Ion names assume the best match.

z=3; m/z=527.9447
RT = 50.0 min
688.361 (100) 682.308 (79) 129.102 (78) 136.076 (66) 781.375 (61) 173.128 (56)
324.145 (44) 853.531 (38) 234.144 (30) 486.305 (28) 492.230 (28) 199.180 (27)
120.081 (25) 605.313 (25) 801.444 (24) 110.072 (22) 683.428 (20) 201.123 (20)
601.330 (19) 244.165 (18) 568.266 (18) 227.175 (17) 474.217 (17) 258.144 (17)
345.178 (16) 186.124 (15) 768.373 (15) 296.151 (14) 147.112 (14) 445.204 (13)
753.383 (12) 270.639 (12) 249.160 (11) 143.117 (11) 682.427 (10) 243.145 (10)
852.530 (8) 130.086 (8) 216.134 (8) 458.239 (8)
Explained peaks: 110.072 = imm. H, 120.081 = imm. F, 129.102 = y1-H2O+, 130.086 = y1-NH3+, 147.112 = y1+, 173.128 = int IS-CO, 186.124 = int GK, 201.123 = int IS, 243.145 = int GGK, 244.165 = y2+, 296.151 = a2+, 324.145 = b2+, 458.239 = int PFNV, 486.305 = y5+, 568.266 = b4+, 601.330 = y6+, 682.308 = b5+, 688.361 = y7+, 753.383 = a6+, 781.375 = b6+, 801.444 = y8+
Rank 1: HWPFNVISDGGKPK
Posterior probability: 99%
Modified residues: none
Elemental formula: C74H108N20O19
Explained intensity: 63%
Protein's organism: Nasonia vitripennis
Residues the ladder does not order: H1-W2, P3-F4, G10-K12

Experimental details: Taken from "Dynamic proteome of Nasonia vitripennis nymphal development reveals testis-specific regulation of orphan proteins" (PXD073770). Taxonomy: Nasonia vitripennis. The peptides result from digestion with trypsin. MS/MS acquired on Q Exactive HF.